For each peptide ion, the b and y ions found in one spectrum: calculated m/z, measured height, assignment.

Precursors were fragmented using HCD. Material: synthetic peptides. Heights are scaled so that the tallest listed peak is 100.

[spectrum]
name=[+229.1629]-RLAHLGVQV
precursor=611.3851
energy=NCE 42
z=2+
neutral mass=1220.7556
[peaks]
118.086 3.0 y1+
246.145 6.0 y2+
354.229 46.0 b4++
386.271 10.0 b1+
410.771 23.0 b5++
439.282 100.0 b6++
488.816 19.0 b7++
499.355 3.0 b2+
552.846 11.0 b8++
570.393 10.0 b3+
652.378 2.0 y6+
707.451 18.0 b4+
820.535 3.0 b5+
877.557 10.0 b6+
976.625 2.0 b7+